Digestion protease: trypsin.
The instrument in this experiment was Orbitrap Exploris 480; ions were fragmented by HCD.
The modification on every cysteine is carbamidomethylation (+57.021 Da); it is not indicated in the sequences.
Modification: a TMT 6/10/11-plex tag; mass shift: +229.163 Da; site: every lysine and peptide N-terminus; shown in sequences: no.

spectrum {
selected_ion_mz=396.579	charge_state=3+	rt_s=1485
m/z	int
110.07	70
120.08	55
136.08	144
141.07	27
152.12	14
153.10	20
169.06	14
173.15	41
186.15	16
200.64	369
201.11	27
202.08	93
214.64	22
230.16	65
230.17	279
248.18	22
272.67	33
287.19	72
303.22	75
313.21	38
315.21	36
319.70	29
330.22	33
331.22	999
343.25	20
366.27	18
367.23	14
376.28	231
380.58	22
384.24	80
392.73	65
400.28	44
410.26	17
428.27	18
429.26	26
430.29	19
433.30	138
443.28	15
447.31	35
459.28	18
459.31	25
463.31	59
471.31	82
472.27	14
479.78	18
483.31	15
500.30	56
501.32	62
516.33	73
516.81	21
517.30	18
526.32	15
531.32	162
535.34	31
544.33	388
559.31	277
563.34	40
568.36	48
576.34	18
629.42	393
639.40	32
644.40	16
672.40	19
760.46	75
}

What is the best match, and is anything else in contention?
TPMLT[-18.0106]GK (probable)

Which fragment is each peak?
internal T[-18.0106]G 141.07, intact tag 230.17, a1+ 303.22, y4++ 315.21, b1+ 331.22, y1+ 376.28, a2+ 400.28, b2-H2O+ 410.26, b2+ 428.27, y6++ 429.26, y2+ 433.30, y3+ 516.33, a3+ 531.32, b3+ 559.31, y4+ 629.42, a4+ 644.40, b4+ 672.40, y5+ 760.46